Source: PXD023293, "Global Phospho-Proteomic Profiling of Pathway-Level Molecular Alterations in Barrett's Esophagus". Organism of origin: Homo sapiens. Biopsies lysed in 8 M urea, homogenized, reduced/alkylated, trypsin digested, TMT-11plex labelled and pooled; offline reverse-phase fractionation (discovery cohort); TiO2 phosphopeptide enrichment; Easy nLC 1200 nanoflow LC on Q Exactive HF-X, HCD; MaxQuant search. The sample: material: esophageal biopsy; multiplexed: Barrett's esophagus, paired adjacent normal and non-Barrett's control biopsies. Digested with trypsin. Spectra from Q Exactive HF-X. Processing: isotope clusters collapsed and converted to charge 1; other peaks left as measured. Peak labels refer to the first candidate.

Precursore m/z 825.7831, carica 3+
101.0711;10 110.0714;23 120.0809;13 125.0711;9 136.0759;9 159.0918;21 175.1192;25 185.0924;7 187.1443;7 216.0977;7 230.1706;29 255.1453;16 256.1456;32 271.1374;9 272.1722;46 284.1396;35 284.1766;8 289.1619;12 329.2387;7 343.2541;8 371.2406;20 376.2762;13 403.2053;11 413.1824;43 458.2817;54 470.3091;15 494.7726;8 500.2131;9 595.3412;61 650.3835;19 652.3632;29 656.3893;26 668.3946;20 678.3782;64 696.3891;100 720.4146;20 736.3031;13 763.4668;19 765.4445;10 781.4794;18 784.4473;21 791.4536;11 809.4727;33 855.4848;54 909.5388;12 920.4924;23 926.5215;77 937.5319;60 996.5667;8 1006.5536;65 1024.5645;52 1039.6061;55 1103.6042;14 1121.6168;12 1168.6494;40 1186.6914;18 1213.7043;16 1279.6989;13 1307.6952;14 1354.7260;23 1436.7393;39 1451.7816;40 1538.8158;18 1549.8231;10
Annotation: 175.1192 is y1, 272.1722 is y2, 371.2406 is y3, 470.3091 is y4, 656.3893 is y5, 784.4473 is y6, 855.4848 is y7, 926.5215 is y8, 1039.6061 is y9, 1168.6494 is y10, 1354.7260 is y11, 1451.7816 is y12, 1538.8158 is y13, 343.2541 is b1, 458.2817 is b2, 595.3412 is b3, 696.3891 is b4, 809.4727 is b5, 937.5319 is b6, 1024.5645 is b7, 1121.6168 is b8, 1307.6952 is b9, 1436.7393 is b10, 1549.8231 is b11, 255.1453 is y2-NH3, 678.3782 is b4-H2O, 1006.5536 is b7-H2O, 1103.6042 is b8-H2O, 668.3946 is a4, 781.4794 is a5, 909.5388 is a6, 996.5667 is a7, 1279.6989 is a9, 185.0924 is int(SP), 216.0977 is int(QS), 256.1456 is int(PW-CO), 284.1396 is int(PW), 413.1824 is int(PWE), 500.2131 is int(SPWE), 101.0711 is imm(Q), 110.0714 is imm(H), 159.0918 is imm(W), 230.1706 is intact tag
Plausible peptides: {"[TMT6plex]-LDHTLQSPWEIAAQWVVPR": 0.99}
Modifications: a TMT 6/10/11-plex tag on the N-terminus
Monoisotopic mass: 2474.3273 Da
Precursor mass error: +0.1 ppm
Cleavages seen: 18 of 18
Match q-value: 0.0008
Protein match: Glycosaminoglycan xylosylkinase (FAM20B, O75063)
Location: 56-74
Order not shown by the fragments: none